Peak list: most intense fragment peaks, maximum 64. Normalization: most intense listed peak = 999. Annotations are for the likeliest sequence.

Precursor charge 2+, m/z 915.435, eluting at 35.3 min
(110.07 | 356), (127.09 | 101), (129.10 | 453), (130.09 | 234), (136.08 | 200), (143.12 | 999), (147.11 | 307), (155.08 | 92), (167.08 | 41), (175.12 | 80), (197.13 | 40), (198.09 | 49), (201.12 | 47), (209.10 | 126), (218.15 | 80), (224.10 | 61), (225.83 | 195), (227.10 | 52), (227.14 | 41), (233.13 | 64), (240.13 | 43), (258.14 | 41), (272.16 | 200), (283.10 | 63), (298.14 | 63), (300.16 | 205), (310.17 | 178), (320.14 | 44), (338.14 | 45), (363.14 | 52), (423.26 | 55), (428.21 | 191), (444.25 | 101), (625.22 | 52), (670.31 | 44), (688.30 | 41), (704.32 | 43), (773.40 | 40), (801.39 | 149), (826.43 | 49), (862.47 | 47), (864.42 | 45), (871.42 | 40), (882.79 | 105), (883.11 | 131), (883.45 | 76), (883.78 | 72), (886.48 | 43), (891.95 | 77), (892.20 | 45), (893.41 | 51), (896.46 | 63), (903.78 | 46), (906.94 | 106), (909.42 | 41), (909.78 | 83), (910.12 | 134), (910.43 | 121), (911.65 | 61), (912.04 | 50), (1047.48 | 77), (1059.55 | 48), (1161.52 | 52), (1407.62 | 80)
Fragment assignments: y1+ +K (147.11), y2+ +Y (310.17), y3+ +I (423.26), y7+ (910.43), y8+ +H (1047.48), y9+ +N (1161.52), b2+ +[+57.0215]-IE (300.16), b3+ +Q (428.21), b11+ (1407.62), b11++ (704.32), y1-H2O+ (129.10), y1-NH3+ (130.09), a1+ (143.12), a2+ (272.16), p-NH3++ (906.94), imm. H (110.07), imm. Y (136.08)
Best candidate: [+57.0215]-IEQLQNHENEDIYK - 65%; IE[+57.0215]QLQNHENEDIYK - 5%
Positional isomers that this scan does not fully resolve.

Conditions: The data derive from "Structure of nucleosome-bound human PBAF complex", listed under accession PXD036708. The sample analysed here came from Homo sapiens. Sample conditions: strain: Expi293F; material: purified recombinant PBAF complex bound to acetylated nucleosome; treatment: DSS cross-linking with ADP-BeF3. Digestion was done with trypsin. Data were collected with HCD fragmentation on Q Exactive.